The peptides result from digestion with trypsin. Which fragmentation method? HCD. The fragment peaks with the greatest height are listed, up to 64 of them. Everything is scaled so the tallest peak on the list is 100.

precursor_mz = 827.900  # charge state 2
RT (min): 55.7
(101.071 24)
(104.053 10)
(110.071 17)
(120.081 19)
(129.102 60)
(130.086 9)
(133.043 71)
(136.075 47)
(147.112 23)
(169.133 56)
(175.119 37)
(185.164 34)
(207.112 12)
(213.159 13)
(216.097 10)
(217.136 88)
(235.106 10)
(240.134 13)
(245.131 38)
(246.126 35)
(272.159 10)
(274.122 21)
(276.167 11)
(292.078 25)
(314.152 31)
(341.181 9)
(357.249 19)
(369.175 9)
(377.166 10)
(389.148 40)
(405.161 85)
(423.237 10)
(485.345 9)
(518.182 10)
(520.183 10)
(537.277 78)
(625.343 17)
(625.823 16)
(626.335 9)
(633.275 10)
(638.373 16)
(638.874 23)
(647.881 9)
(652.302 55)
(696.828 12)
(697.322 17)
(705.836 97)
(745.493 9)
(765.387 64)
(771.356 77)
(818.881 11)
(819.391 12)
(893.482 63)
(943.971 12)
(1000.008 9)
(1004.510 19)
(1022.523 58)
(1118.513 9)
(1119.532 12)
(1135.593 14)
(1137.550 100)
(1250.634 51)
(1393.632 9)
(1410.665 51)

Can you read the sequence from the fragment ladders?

The neutral mass of the precursor (m/z 827.900, 2+) is 1653.785 Da.

Series: y; read from: C-terminus; start: water plus a proton (19.018):
y1 175.119: +156.101 = R
y2 276.167: +101.048 = T
y3 423.237: +147.070 = F
y4 537.277: +114.040 = N
y5 652.302: +115.025 = D
y6 765.387: +113.085 = L/I
y7 893.482: +128.095 = K
y8 1022.523: +129.041 = E
y9 1137.550: +115.027 = D
y10 1250.634: +113.084 = L/I
y11 1410.665: +160.031 = C(+57.02)
From the final y ion to the whole peptide (MH+): 244.13 = perhaps F + P, or L/I + M (order unknown)

b series from the N-terminal end, starting value H+ (1.007):
b2 245.131: +244.124 = perhaps F + P, or L/I + M (order unknown)
b3 405.161: +160.030 = C(+57.02)
b5 633.275: +228.114 = perhaps D + L/I, or E + V (order unknown)
b? 1118.513: +485.238 = an unassigned stretch

Together the steps give <244.124>C[Carbamidomethyl]LDEKLDNFTR, with each open stretch written as its mass. L = Leu or Ile.

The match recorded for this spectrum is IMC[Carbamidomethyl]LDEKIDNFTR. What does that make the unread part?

The gap of 244.124 is IM, calculated 244.125.
The whole peptide comes to 1653.785 Da, against 1653.785 measured.

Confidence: near certain
Fragment matches: imm M at 104.053, imm F at 120.081, imm C(cam) at 133.043, y1 at 175.119, a2 at 217.136, b2 at 245.131, int C[Carbamidomethyl]L-CO at 246.126, int C[Carbamidomethyl]L at 274.122, y2 at 276.167, int MC[Carbamidomethyl] at 292.078, a3 at 377.166, int C[Carbamidomethyl]LD at 389.148, b3 at 405.161, y3 at 423.237, y4 at 537.277, y10^2+ at 625.823, b5 at 633.275, y5 at 652.302, y11-H2O^2+ at 696.828, y11-NH3^2+ at 697.322, y11^2+ at 705.836, y6 at 765.387, y12^2+ at 771.356, p-NH3^2+ at 819.391, y7 at 893.482, y8-H2O at 1004.510, y8 at 1022.523, b9 at 1118.513, y9-H2O at 1119.532, y9 at 1137.550, y10 at 1250.634, y11-NH3 at 1393.632, y11 at 1410.665